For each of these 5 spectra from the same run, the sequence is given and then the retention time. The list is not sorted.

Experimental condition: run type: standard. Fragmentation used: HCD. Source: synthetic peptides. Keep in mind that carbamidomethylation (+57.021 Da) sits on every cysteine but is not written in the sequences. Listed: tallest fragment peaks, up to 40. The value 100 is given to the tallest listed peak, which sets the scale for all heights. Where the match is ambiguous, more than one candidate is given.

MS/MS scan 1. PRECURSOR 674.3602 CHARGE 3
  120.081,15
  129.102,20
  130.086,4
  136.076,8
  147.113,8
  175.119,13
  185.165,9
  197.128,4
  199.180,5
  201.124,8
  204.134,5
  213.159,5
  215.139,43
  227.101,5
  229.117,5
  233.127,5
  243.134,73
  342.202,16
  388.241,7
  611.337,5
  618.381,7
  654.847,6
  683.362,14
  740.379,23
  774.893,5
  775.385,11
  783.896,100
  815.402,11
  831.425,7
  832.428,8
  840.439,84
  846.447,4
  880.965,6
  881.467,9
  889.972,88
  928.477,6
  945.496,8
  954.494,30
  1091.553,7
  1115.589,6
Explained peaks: imm Y at 136.08, y1 at 175.12, VL-CO internal at 185.17, LS internal at 201.12, VL internal at 213.16, a2 at 215.14, EV internal at 229.12, b2 at 243.13, b3 at 342.20, y3 at 388.24, y10++ at 611.34, y11++ at 654.85, y12++ at 683.36, y13++ at 740.38, y14-H2O++ at 774.89, y14-NH3++ at 775.39, y14++ at 783.90, y7-NH3 at 815.40, y15-H2O++ at 831.43, y7 at 832.43, y15++ at 840.44, y16-H2O++ at 880.97, y16-NH3++ at 881.47, y16++ at 889.97, y8-NH3 at 928.48, y17++ at 954.49, y9-NH3 at 1091.55
Putative peptide: IEVLSNGSLYISEVEGRR
Posterior probability: 99%
Alternatives: n/a
RT: 42.3 min

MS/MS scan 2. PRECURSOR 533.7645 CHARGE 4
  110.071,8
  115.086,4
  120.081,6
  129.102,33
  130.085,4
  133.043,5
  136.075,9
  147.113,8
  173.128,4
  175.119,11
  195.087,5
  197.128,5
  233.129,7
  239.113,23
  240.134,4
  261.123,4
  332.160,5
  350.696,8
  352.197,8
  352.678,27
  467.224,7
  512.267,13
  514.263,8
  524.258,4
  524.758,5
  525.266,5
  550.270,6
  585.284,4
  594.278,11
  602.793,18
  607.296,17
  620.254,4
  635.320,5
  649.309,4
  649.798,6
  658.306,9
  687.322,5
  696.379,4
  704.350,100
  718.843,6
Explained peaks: imm H at 110.07, imm C(cam) at 133.04, imm Y at 136.08, y1 at 175.12, PY-CO internal at 233.13, b2 at 239.11, PY internal at 261.12, PYA internal at 332.16, b3 at 352.20, y6++ at 352.68, b4 at 467.22, b9++ at 514.26, y4 at 550.27, b10++ at 594.28, y5 at 607.30, b11-NH3++ at 649.80, b11++ at 658.31, y6-NH3 at 687.32, y6 at 704.35, y12++ at 718.84
Putative peptide: THLDTKPYACQIPGCSKR
Posterior probability: 99%
Alternatives: n/a
RT: 22.7 min

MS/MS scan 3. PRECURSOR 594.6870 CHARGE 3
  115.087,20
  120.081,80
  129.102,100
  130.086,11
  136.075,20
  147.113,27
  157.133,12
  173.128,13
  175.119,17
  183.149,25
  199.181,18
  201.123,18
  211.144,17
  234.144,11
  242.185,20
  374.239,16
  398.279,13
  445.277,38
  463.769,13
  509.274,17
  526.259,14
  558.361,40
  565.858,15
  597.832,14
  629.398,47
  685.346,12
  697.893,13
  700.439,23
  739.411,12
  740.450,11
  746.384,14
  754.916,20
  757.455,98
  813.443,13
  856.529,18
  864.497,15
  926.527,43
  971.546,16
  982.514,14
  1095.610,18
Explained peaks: y1-H2O at 129.10, y1-NH3 at 130.09, y1 at 147.11, VT-CO internal at 173.13, VT internal at 201.12, b2 at 242.19, y3 at 374.24, KLGV internal at 398.28, y4 at 445.28, b9++ at 463.77, y5 at 558.36, y6 at 629.40, y7 at 700.44, y8 at 757.46, y9 at 856.53, b9 at 926.53, y10 at 971.55
Putative peptide: IKLGVTQADVGAALANLK
Posterior probability: 99%
Alternatives: n/a
RT: 46.0 min

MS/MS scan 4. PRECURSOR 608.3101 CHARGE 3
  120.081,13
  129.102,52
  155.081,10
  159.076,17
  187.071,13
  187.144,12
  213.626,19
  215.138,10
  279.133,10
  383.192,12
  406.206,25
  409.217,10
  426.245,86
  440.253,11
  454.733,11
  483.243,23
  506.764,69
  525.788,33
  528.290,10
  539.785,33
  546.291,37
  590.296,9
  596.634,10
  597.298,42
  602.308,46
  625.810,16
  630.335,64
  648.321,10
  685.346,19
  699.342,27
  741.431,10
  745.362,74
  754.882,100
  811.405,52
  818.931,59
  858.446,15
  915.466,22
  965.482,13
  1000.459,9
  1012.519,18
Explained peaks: imm F at 120.08, PG internal at 155.08, a2 at 159.08, b2 at 187.07, y4++ at 213.63, PGLD internal at 383.19, b8++ at 406.21, y4-NH3 at 409.22, y4 at 426.25, b9++ at 454.73, b10++ at 483.24, y10++ at 506.76, b5 at 528.29, b11++ at 539.79, y16+++ at 546.29, b12++ at 597.30, precursor-H2O+++ at 602.31, b13++ at 625.81, y6 at 630.34, y13++ at 648.32, b14++ at 699.34, y7 at 745.36, y15++ at 754.88, b8 at 811.41, y16++ at 818.93, y8 at 858.45, y9 at 915.47, b10 at 965.48, y10 at 1012.52
Putative peptide: GEKGRPGEPGLDGFPGPR
Posterior probability: 99%
Alternatives: n/a
RT: 28.4 min

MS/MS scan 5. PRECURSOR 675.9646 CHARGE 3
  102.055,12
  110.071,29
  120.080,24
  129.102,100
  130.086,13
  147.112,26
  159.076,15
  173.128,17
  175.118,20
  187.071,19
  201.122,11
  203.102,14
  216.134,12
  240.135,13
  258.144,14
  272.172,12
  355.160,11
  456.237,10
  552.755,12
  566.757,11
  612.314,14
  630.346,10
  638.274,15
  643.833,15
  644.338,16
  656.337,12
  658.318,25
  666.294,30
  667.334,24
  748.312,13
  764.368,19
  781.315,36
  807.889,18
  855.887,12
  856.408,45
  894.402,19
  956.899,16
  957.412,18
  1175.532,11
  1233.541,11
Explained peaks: imm H at 110.07, imm F at 120.08, y1-H2O at 129.10, y1-NH3 at 130.09, y1 at 147.11, a2 at 173.13, b2 at 201.12, y2-NH3 at 258.14, b10++ at 566.76, y17+++ at 638.27, y6 at 666.29, y13++ at 748.31, y7 at 781.32, y15++ at 855.89, y8 at 894.40, y17++ at 956.90, y11 at 1233.54
Putative peptide: ISDSKDFSDHLDSGCSQK
Posterior probability: 99%
Alternatives: n/a
RT: 22.2 min